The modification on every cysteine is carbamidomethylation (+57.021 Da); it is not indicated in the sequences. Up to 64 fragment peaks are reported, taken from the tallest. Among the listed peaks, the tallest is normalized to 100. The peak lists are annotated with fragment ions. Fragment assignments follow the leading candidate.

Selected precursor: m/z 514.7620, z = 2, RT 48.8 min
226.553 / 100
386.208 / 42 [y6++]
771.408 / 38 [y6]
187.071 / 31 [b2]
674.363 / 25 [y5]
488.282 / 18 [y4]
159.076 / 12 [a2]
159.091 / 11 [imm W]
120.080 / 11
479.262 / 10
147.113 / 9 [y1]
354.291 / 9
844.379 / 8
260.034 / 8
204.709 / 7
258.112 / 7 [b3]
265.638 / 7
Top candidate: ADAPWNNLK
Posterior probability: 99%
Calculated monoisotopic mass: 1027.5087 Da; Precursor error: +0.7 ppm; Bond coverage: 5 of 8; Species: Fervidobacterium pennivorans; Neutral mass: 1027.509 Da

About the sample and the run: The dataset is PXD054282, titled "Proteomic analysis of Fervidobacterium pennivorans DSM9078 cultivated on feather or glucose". The sample was obtained from Fervidobacterium pennivorans DSM 9078. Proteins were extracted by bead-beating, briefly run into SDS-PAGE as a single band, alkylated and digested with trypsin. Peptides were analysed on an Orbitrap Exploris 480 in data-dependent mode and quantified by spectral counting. Sample details: strain: DSM 9078; genome: CP003260. The proteins underwent trypsin digestion. Acquisition instrument: Orbitrap Exploris 480.